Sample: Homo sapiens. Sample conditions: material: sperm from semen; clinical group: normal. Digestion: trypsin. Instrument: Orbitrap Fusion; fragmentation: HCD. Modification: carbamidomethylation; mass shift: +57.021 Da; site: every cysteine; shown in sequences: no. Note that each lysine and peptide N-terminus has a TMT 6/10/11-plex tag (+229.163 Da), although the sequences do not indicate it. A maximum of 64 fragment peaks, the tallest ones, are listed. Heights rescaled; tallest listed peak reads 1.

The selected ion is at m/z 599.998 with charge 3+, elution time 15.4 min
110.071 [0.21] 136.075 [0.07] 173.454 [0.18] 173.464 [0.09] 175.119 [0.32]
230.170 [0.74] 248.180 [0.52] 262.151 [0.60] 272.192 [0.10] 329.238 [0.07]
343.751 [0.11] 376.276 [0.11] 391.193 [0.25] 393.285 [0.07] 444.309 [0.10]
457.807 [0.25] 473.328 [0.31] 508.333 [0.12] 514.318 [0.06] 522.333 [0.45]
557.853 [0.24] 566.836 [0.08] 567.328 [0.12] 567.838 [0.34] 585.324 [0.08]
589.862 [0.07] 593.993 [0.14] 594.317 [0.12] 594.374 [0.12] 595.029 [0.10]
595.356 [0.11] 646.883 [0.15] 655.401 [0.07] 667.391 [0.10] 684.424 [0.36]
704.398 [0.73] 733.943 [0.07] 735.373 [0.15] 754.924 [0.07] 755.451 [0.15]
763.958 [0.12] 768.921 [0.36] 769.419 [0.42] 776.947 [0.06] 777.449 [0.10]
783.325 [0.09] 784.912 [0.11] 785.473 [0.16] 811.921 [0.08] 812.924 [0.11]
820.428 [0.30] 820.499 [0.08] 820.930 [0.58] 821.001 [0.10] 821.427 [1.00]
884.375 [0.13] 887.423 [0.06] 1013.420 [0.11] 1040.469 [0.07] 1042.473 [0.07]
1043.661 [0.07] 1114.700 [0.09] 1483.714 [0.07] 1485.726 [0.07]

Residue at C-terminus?
R = arginine.

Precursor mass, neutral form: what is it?
1796.972 Da, obtained as 3 × (m/z − 1.00728).

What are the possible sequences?
VKVETYNDESR
Posterior probability: 0.99

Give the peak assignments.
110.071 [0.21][none] 136.075 [0.07][Y immonium] 173.454 [0.18][none] 173.464 [0.09][none] 175.119 [0.32][y1]
230.170 [0.74][tag ion] 248.180 [0.52][none] 262.151 [0.60][y2] 272.192 [0.10][none] 329.238 [0.07][b1]
343.751 [0.11][b2++] 376.276 [0.11][none] 391.193 [0.25][y3] 393.285 [0.07][b3++] 444.309 [0.10][none]
457.807 [0.25][b4++] 473.328 [0.31][none] 508.333 [0.12][b5++] 514.318 [0.06][none] 522.333 [0.45][none]
557.853 [0.24][none] 566.836 [0.08][none] 567.328 [0.12][none] 567.838 [0.34][none] 585.324 [0.08][none]
589.862 [0.07][b6++] 593.993 [0.14][precursor-H2O+++] 594.317 [0.12][precursor-NH3+++] 594.374 [0.12][none] 595.029 [0.10][none]
595.356 [0.11][none] 646.883 [0.15][b7++] 655.401 [0.07][none] 667.391 [0.10][none] 684.424 [0.36][none]
704.398 [0.73][b8++] 733.943 [0.07][none] 735.373 [0.15][y10++] 754.924 [0.07][none] 755.451 [0.15][none]
763.958 [0.12][none] 768.921 [0.36][b9++] 769.419 [0.42][b9++ iso1] 776.947 [0.06][none] 777.449 [0.10][none]
783.325 [0.09][y6] 784.912 [0.11][none] 785.473 [0.16][none] 811.921 [0.08][none] 812.924 [0.11][none]
820.428 [0.30][none] 820.499 [0.08][none] 820.930 [0.58][none] 821.001 [0.10][none] 821.427 [1.00][none]
884.375 [0.13][y7] 887.423 [0.06][none] 1013.420 [0.11][y8] 1040.469 [0.07][none] 1042.473 [0.07][none]
1043.661 [0.07][none] 1114.700 [0.09][none] 1483.714 [0.07][none] 1485.726 [0.07][none]

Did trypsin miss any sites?
Yes: after K2 (1 in all).

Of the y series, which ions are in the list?
y1, y2, y3, y6, y7, y8 and y10.

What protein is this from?
Replication protein A 70 kDa DNA-binding subunit (RPA1, P27694), residues 576 to 586.